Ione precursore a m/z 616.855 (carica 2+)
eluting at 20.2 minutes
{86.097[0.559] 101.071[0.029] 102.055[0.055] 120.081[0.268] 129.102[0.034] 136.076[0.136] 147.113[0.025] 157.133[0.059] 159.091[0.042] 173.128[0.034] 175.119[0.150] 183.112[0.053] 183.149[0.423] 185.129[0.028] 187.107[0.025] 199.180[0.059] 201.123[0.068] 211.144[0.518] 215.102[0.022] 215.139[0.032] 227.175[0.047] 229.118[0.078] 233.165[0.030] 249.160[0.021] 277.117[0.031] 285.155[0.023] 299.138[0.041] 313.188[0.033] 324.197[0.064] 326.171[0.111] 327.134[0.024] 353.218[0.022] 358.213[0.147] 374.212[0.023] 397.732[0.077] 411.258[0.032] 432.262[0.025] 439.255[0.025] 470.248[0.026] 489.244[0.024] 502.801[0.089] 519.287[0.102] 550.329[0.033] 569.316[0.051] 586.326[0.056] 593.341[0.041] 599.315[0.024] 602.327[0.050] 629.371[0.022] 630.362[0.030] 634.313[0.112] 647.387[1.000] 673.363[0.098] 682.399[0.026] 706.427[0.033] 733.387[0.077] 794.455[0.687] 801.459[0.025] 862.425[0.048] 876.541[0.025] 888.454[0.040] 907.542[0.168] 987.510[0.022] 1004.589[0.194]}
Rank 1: LDPLFPVLYR
How sure: high
Monoisotopic mass: 1231.6965 Da | Intensity explained: 75% | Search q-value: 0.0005
Annotation:
mz,ion
647.387,y(5)
794.455,y(6)
86.097,imm(L/I)
211.144,PL internal
183.149,PL-CO internal
120.081,imm(F)
1004.589,y(8)
907.542,y(7)
175.119,y(1)
358.213,PLF internal
136.076,imm(Y)
326.171,b(3)
502.801,y(8)++
229.118,b(2)
397.732,y(6)++
201.123,a(2)
324.197,y(5)++
586.326,b(5)
550.329,y(4)
411.258,a(4)
630.362,y(5)-NH3
439.255,b(4)

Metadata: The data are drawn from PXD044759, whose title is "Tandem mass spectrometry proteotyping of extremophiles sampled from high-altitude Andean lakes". Recorded for this sample: organism: unclassified Chromatiaceae bacterium; strain: isolate SS13; material: cells. Enzymatic digestion was performed using trypsin. Instrument of acquisition: Q Exactive HF.